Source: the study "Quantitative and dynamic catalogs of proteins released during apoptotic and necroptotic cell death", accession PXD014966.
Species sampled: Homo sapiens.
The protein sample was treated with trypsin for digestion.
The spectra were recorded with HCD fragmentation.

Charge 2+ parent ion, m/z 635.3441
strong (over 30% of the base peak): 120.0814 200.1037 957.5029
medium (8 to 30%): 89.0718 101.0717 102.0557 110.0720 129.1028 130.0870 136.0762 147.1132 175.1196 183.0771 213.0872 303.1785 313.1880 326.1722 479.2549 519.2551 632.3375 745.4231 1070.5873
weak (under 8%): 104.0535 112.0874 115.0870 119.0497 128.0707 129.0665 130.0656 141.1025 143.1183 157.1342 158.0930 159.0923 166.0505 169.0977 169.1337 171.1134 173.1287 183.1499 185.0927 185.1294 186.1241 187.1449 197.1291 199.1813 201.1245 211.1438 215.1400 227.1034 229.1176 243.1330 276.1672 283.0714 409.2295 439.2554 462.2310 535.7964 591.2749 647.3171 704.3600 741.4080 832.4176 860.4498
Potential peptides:
  AQLPDLLSEQR [confident, 99%]
Modifications: none
Monoisotopic mass: 1268.6725 Da
Explained intensity: 57%
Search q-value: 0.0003
Protein: Rab GTPase-binding effector protein 2 (RABEP2, Q9H5N1)
Protein positions: 498-508
Species: Homo sapiens
Fragment ions: 101.0717 Q immonium, 102.0557 E immonium, 112.0874 R-NH3 immonium, 158.0930 y1-NH3, 173.1287 int LS-CO, 175.1196 y1, 183.0771 b2-NH3, 183.1499 int LP-CO, 185.0927 int PD-CO, 200.1037 b2, 201.1245 int LS, 211.1438 int LP, 213.0872 int PD, 229.1176 int DL, 303.1785 y2, 313.1880 b3, 326.1722 int LPD, 439.2554 int LPDL, 479.2549 y8^2, 519.2551 y4, 535.7964 y9^2, 632.3375 y5, 745.4231 y6, 860.4498 y7, 957.5029 y8, 1070.5873 y9